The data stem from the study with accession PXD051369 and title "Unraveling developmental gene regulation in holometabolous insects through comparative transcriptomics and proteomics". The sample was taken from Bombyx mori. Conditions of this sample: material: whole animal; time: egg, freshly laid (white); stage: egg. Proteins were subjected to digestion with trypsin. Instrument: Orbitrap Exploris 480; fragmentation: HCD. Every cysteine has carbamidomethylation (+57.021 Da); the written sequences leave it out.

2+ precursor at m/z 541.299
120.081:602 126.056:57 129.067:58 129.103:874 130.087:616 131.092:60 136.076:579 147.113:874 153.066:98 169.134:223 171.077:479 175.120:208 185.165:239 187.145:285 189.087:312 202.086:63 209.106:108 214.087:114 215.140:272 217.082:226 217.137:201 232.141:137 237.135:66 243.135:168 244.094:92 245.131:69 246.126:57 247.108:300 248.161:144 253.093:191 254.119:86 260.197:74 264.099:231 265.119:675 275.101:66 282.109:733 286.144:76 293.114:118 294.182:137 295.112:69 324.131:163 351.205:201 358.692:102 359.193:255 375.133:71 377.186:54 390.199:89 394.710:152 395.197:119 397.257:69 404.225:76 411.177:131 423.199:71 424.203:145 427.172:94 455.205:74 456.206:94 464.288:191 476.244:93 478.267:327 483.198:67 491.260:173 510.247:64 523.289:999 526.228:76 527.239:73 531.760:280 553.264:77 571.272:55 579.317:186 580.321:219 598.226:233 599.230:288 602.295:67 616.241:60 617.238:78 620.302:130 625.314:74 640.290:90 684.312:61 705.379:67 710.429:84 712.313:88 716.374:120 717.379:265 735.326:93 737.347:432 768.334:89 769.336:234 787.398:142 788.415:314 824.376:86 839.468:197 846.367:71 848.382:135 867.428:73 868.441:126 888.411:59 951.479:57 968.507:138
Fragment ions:
147.113 y1 +K
260.197 y2 +I
397.257 y3 +H
710.429 y6 +ALE
839.468 y7 +E
968.507 y8 +E
243.135 b2 +IE
129.103 y1-H2O
130.087 y1-NH3
951.479 y8-NH3
476.244 y8-NH3++
215.140 a2
Assignment: IEEALEHIK
Probability: 90%
Chemical formula: C48H80N12O16 | Monoisotopic mass: 1080.5815 Da | Share of listed intensity explained: 19% | Protein match: Gamma-soluble NSF attachment protein (A0A8R1WPC6) | Residues: 5-13 | Species: Bombyx mori | Measured neutral mass: 1080.583 Da | Order not shown by the fragments: A4-E6
Probably co-isolated: SWHVVM[+15.9949]QDESTQR [z=3] - y1 175.120, y3 404.225, b3 411.177, y4 491.260, b4 510.247, y5 620.302, y6 735.326